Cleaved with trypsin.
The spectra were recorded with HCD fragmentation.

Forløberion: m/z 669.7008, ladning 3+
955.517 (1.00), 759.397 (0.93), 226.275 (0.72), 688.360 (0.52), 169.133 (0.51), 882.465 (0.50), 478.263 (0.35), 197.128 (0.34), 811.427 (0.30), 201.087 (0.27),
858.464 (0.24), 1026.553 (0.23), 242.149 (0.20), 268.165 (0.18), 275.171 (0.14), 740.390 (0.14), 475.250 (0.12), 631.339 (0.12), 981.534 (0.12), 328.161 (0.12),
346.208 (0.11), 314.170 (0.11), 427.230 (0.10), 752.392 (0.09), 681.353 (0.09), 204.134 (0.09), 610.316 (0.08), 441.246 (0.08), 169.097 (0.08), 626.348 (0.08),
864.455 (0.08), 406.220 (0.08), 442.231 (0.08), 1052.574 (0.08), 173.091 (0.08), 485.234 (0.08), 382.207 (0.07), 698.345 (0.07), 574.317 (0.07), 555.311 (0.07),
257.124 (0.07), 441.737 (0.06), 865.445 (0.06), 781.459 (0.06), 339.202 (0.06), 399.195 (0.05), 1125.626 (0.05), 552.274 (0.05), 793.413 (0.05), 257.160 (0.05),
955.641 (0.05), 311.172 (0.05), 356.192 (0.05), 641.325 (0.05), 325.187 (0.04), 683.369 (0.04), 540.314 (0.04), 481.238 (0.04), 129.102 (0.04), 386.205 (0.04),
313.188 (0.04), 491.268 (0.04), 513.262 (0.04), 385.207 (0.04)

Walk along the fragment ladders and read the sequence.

A neutral mass of 2006.081 Da follows from the precursor at m/z 669.7008 with charge 3+.

y ladder, starting at 19.018 for water plus a proton, read from the C-terminus:
y2 204.134: +185.116 = possibly G + K (order not shown)
y3 275.171: +71.037 = A
y4 346.208: +71.037 = A
y5 475.250: +129.042 = E
y6 574.317: +99.067 = V
y7 631.339: +57.022 = G
y8 688.360: +57.021 = G
y9 759.397: +71.037 = A
y10 858.464: +99.067 = V
y11 955.517: +97.053 = P
y12 1026.553: +71.036 = A
y13 1125.626: +99.073 = V
From the last y ion to the intact peptide (MH+): 881.46 = an unassigned stretch

b-ion series, N-terminus onward, starting at 1.007 (a proton):
b2 201.087: +200.080 = possibly A + E (order not shown)
b3 314.170: +113.083 = L/I
b4 442.231: +128.061 = Q
b5 555.311: +113.080 = L/I
b6 626.348: +71.037 = A
b7 683.369: +57.021 = G
b8 740.390: +57.021 = G
b9 811.427: +71.037 = A
b10 882.465: +71.038 = A
b11 981.534: +99.069 = V
b12 1052.574: +71.040 = A

Sequence with mass gaps: [200.080 Da]LQLAGGAAVAPVAGGVEAA[185.116 Da]. Any L could be I.

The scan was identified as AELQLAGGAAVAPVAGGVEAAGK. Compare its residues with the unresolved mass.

The gap of 200.080 is AE, calculated 200.080.
The gap of 185.116 is GK, calculated 185.116.
Its calculated mass is 2006.080 Da, and the precursor gives 2006.081.

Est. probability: 99%
Matched peaks: 129.102 = y1-H2O; 169.097 = int AP; 169.133 = int PV-CO; 173.091 = a2; 197.128 = int PV; 201.087 = b2; 204.134 = y2; 242.149 = int LQ; 257.124 = int AGGA; 257.160 = y3-H2O; 268.165 = int VAP; 275.171 = y3; 313.188 = int QLA; 314.170 = b3; 325.187 = int PVAG; 339.202 = int AVAP; 346.208 = y4; 382.207 = int PVAGG; 442.231 = b4; 475.250 = y5; 478.263 = y11^2+; 555.311 = b5; 574.317 = y6; 626.348 = b6; 631.339 = y7; 683.369 = b7; 688.360 = y8; 740.390 = b8; 759.397 = y9; 793.413 = b9-H2O; 811.427 = b9; 858.464 = y10; 864.455 = b10-H2O; 865.445 = b10-NH3; 882.465 = b10; 955.517 = y11; 981.534 = b11; 1026.553 = y12; 1052.574 = b12; 1125.626 = y13